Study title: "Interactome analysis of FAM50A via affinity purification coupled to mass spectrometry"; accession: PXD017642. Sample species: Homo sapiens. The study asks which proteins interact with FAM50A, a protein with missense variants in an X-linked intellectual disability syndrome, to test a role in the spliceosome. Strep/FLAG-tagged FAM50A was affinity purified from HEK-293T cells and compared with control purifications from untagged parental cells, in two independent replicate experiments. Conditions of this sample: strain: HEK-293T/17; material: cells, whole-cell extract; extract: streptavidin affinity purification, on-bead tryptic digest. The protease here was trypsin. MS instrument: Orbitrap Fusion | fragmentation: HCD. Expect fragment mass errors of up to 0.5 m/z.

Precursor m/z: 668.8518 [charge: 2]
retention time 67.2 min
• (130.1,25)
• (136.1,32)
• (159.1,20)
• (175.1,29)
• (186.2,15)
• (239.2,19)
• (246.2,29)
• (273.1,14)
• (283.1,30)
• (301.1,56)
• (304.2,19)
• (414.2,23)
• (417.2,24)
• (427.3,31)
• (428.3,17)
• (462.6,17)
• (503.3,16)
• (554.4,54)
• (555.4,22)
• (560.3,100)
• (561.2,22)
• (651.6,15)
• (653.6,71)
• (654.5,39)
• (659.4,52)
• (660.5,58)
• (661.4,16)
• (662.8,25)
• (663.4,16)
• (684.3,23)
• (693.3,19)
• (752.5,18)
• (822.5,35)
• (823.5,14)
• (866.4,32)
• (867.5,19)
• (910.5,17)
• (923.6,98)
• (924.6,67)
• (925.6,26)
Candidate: (+27.99)-TGNLGNVVHIER, medium or T(+27.99)GNLGNVVHIER, very low
The doubt is over which residue is modified.
Neutral mass: 1335.689 Da
Identified fragments for the first candidate: 175.1: y1 +R; 304.2: y2 +E; 417.2: y3 +I; 554.4: y4 +H; 653.6: y5 +V; 752.5: y6 +V; 866.4: y7 +N; 923.6: y8 +G; 130.1: b1 +(+27.99)-T; 301.1: b3 +GN; 414.2: b4 +L; 684.3: b7 +GNV; 283.1: b3-18; 159.1: a2; 273.1: a3; 659.4: precursor-18(2+); 555.4: y4 iso1; 654.5: y5 iso1; 867.5: y7 iso1; 924.6: y8 iso1